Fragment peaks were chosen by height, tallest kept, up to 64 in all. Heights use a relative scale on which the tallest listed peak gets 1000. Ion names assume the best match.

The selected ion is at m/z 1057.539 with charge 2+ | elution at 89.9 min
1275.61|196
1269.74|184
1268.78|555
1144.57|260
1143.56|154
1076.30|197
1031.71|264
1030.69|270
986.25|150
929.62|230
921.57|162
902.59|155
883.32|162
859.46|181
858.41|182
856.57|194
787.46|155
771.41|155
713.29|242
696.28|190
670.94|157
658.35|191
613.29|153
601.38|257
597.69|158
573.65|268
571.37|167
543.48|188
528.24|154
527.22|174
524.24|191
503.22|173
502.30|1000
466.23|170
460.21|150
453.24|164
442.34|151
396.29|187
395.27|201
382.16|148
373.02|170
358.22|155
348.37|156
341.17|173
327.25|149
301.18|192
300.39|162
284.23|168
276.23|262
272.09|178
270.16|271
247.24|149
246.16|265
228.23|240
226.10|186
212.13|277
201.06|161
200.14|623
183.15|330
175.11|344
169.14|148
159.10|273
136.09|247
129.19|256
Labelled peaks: y1 = 175.11, y2 = 276.23, y4 = 502.30, y5 = 601.38, y6 = 787.46, y7 = 858.41, y8 = 929.62, y9 = 1030.69, y10 = 1143.56, b2 = 200.14, b5 = 524.24, b7 = 696.28, b2-17 = 183.15, Imm-W = 159.10, y4+i = 503.22
Proposed peptide: AQLNPATGSMLTAAWVPETR (prob. 99%)
Formula: C92H148N26O29S; Calculated mass: 2113.0626 Da; Bond coverage: 12 of 19; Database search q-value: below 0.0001; Neutral mass: 2113.063 Da; Residues whose order the peaks leave open: A1-Q2, L3-P5, A6-T7, G8-M10, P17-E18

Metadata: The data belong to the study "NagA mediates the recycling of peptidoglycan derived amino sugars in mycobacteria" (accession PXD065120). The biological source of the sample is Mycolicibacterium smegmatis. Recorded for this sample: material: whole cells; medium: Middlebrook 7H9; time: mid-exponential phase (OD600 0.8); genotype: wild type. The peptides result from digestion with trypsin. The experiment used Orbitrap Fusion as its mass spectrometer. MS2 resolution: low (0.5 m/z tolerance).